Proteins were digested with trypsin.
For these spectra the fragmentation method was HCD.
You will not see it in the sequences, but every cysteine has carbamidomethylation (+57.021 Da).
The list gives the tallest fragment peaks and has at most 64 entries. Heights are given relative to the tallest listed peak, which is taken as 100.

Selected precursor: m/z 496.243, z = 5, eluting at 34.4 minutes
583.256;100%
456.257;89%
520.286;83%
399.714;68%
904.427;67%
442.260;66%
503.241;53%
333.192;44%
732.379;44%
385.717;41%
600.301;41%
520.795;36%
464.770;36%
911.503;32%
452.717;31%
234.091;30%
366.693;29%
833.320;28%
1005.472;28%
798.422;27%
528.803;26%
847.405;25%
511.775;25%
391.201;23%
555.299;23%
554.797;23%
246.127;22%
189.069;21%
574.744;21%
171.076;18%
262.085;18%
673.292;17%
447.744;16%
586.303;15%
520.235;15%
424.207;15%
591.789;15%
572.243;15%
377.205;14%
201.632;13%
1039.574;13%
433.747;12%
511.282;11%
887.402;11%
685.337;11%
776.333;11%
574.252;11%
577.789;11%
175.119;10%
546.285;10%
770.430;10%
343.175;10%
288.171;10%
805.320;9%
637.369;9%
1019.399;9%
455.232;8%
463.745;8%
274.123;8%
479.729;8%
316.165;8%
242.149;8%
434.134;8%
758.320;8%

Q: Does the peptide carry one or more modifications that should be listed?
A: Yes. On the peptide: deamidation on N15.

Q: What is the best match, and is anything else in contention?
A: KDNRGNLLQCICTGN(+0.98)GRGEWK (confidence 0.99)

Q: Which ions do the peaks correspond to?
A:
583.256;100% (y10^2)
456.257;89% (b8^2)
520.286;83% (b9^2)
399.714;68% (b7^2)
904.427;67% (y8)
442.260;66% (n/a)
503.241;53% (y9^2)
333.192;44% (y2)
732.379;44% (y6)
385.717;41% (n/a)
600.301;41% (b10^2)
520.795;36% (n/a)
464.770;36% (n/a)
911.503;32% (b8)
452.717;31% (y8^2)
234.091;30% (internal-CT-CO)
366.693;29% (y6^2)
833.320;28% (n/a)
1005.472;28% (y9)
798.422;27% (b7)
528.803;26% (n/a)
847.405;25% (y7)
511.775;25% (b9-NH3^2)
391.201;23% (b7-NH3^2)
555.299;23% (n/a)
554.797;23% (n/a)
246.127;22% (internal-CI-CO)
189.069;21% (n/a)
574.744;21% (y10-NH3^2)
171.076;18% (b3-NH3^2)
262.085;18% (internal-CT)
673.292;17% (n/a)
447.744;16% (b8-NH3^2)
586.303;15% (n/a)
520.235;15% (n/a)
424.207;15% (y7^2)
591.789;15% (b10-NH3^2)
572.243;15% (n/a)
377.205;14% (n/a)
201.632;13% (n/a)
1039.574;13% (b9)
433.747;12% (n/a)
511.282;11% (b9-H2O^2)
887.402;11% (y8-NH3)
685.337;11% (b6)
776.333;11% (n/a)
574.252;11% (y10-H2O^2)
577.789;11% (n/a)
175.119;10% (n/a)
546.285;10% (n/a)
770.430;10% (a7)
343.175;10% (b6^2)
288.171;10% (n/a)
805.320;9% (n/a)
637.369;9% (n/a)
1019.399;9% (n/a)
455.232;8% (n/a)
463.745;8% (n/a)
274.123;8% (internal-CI)
479.729;8% (n/a)
316.165;8% (y2-NH3)
242.149;8% (internal-LQ)
434.134;8% (internal-CTGN(+0.98))
758.320;8% (n/a)